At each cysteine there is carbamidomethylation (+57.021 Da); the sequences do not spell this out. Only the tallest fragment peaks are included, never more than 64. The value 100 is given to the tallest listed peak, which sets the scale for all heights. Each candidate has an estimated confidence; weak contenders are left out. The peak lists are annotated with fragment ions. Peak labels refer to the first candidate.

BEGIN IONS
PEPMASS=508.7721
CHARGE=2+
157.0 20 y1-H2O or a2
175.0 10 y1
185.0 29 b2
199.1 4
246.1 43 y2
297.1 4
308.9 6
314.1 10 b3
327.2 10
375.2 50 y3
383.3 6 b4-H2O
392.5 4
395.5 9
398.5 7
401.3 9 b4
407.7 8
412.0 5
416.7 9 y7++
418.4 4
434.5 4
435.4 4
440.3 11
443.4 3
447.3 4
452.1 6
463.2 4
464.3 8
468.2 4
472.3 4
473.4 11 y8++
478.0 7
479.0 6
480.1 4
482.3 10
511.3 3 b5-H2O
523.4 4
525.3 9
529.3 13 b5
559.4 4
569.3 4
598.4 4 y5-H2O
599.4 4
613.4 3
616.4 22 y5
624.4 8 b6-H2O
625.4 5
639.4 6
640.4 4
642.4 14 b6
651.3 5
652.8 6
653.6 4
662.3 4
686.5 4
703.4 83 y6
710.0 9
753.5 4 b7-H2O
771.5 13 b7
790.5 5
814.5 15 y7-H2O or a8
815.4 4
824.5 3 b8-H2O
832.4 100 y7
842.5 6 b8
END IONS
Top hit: ALESQLEAR
Match probability: 99%
Not ruled out: none
PTMs: none
Error: -0.2 ppm
Matched intensity: 69%
Bond coverage: 8 of 8
Protein match: Coiled-coil domain containing 92B (Ccdc92b, Q5SUE3)
Position in protein: 108-116
Observed mass: 1015.530 Da

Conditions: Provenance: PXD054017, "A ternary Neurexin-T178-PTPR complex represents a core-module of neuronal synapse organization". Species in the dataset: Mus musculus and Rattus norvegicus. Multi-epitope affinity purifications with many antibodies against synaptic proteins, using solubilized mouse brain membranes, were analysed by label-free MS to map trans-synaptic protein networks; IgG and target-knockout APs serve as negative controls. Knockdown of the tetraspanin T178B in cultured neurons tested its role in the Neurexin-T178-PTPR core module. Conditions of this sample: material: brain membrane fraction; treatment: affinity purification with anti-NRX1A; method: Orbitrap Elite, CID top10. The protease used was trypsin. Fragment m/z values are accurate only to about 0.5.